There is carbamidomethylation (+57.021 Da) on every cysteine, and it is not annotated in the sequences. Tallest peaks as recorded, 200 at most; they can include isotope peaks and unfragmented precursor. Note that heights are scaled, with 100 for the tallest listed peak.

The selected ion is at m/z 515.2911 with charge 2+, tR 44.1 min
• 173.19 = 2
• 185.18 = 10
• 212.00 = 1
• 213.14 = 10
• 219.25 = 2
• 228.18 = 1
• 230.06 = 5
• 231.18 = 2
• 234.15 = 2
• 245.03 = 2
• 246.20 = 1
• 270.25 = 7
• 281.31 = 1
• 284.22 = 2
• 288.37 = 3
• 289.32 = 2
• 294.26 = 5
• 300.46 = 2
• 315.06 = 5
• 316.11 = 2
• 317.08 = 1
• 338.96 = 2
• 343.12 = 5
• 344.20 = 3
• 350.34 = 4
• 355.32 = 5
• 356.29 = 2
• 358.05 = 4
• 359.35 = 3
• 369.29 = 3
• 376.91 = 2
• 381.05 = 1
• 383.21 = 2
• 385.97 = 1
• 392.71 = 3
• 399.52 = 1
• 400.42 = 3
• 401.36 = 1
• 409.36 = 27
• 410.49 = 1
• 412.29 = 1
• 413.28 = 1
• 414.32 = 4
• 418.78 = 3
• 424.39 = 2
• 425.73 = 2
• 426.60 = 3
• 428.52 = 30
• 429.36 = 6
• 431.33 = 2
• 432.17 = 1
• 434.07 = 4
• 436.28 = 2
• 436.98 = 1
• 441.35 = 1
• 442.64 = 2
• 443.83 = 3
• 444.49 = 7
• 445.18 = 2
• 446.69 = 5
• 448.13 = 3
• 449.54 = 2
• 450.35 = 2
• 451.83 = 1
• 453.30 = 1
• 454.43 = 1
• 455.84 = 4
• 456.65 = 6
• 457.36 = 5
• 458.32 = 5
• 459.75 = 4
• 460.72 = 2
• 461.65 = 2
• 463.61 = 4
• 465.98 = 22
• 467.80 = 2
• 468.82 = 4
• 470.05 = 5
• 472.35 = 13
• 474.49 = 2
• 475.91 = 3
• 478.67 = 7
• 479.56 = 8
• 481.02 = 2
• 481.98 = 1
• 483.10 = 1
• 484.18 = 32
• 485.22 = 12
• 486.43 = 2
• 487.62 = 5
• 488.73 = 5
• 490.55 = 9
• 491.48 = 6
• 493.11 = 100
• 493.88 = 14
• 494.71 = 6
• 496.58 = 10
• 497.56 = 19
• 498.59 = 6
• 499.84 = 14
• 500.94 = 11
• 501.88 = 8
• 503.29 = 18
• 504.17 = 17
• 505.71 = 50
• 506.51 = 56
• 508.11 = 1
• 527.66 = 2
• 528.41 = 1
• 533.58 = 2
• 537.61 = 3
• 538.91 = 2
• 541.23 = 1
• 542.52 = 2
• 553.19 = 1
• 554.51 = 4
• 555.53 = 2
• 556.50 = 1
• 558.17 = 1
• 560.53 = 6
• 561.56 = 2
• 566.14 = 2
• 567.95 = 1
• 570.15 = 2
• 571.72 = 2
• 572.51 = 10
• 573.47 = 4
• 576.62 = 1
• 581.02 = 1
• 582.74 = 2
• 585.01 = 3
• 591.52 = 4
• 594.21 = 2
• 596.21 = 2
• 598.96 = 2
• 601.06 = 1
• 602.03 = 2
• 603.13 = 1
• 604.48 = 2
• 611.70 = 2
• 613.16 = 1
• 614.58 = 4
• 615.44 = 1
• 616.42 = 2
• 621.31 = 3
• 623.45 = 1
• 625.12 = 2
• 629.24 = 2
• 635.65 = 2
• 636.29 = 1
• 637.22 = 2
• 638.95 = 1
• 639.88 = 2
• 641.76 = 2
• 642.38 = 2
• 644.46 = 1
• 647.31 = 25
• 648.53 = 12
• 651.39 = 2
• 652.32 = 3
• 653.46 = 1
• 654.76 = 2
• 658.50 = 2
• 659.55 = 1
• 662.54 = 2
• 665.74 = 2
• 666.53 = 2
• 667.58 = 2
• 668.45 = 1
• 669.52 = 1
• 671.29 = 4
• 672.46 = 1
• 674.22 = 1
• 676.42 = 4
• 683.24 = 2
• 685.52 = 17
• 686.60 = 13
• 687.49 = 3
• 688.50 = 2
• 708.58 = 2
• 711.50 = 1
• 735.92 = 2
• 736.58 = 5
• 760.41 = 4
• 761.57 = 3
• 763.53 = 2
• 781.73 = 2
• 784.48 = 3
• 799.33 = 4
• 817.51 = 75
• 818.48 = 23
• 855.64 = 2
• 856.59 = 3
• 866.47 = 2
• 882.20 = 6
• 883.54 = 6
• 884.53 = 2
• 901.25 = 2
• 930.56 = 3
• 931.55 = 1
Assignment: VLGLSEHFK [almost certain]
Modified residues: none
Monoisotopic mass: 1028.5655 Da
Explained intensity: 25%
Protein: Aspartate aminotransferase, mitochondrial (AAT1, Q01802)
Position in protein: 31-39
Taxon: Saccharomyces cerevisiae
Measured neutral mass: 1028.568 Da
Explained peaks: 185.18: a2 | 213.14: b2 | 270.25: b3 | 294.26: y2 | 409.36: y7++ | 465.98: y8++ | 506.51: parent-H2O++ | 647.31: y5 | 760.41: y6 | 817.51: y7 | 818.48: y7 isotope | 883.54: b8 | 884.53: b8 isotope | 930.56: y8 | 931.55: y8 isotope

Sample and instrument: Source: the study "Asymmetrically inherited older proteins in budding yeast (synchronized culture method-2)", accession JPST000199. The sample comes from Saccharomyces cerevisiae. The study seeks yeast proteins whose older copies are preferentially retained by mother cells at division, which may contribute to replicative aging. Virgin G1 cells were grown through one synchronized cycle while newly synthesized proteins were labelled with stable-isotope amino acids; mother and daughter cells were then separated and their proteomes analysed in three datasets, each fractionated. Sample conditions: run type: fraction series; material: mother cells; time: one synchronized cell cycle from virgin G1 cells; fraction: 15. The proteins underwent trypsin digestion. Data were collected on LTQ Orbitrap. The fragment scans are low resolution (about ±0.5 m/z).